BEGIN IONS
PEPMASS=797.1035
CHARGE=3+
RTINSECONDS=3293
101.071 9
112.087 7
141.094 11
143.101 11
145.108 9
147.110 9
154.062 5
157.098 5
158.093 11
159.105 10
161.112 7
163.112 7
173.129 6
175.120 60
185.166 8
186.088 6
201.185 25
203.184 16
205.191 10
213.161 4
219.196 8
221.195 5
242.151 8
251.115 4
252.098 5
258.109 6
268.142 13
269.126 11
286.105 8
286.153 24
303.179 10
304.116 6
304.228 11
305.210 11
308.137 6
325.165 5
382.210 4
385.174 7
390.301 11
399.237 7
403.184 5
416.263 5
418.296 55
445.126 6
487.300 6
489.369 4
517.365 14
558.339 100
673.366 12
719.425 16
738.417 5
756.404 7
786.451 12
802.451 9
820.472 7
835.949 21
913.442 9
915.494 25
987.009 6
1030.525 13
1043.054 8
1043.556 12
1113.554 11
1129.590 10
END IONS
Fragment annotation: 175.120 y1, 303.179 y2, 416.263 y3, 487.300 y4, 558.339 y5, 673.366 y6, 786.451 y7, 915.494 y8, 1030.525 y9, 1129.590 y10, 835.949 y15(2+), 418.296 b1, 517.365 b2, 719.425 b4, 820.472 b5, 158.093 y1-NH3, 286.153 y2-NH3, 399.237 y3-NH3, 390.301 a1, 489.369 a2, 157.098 internal-VG, 186.088 internal-GQ, 242.151 internal-IQ, 258.109 internal-DAA, 286.105 internal-SDT-H2O, 304.116 internal-SDT, 403.184 internal-VSDT, 101.071 Q immonium, 112.087 R-NH3 immonium, 305.210 whole tag
Rank 1: (itraq8)-LVSDTVGQRVDEIDAAIQR
Reliability: 0.99
PTMs: an iTRAQ 8-plex tag on the N-terminus
Share of listed intensity explained: 63%
Source protein: Microtubule-actin cross-linking factor 1 (Macf1, D3ZHV2)
Position in protein: 3696-3714
Precursor neutral mass: 2388.289 Da

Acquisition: Species: Rattus rattus. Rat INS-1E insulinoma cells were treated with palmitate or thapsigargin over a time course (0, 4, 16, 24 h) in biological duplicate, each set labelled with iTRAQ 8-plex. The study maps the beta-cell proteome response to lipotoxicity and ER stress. Recorded for this sample: material: INS-1E insulinoma cells; strain: INS-1E. The protein sample was treated with trypsin for digestion. Acquisition details: instrument LTQ Orbitrap Velos, fragmentation HCD.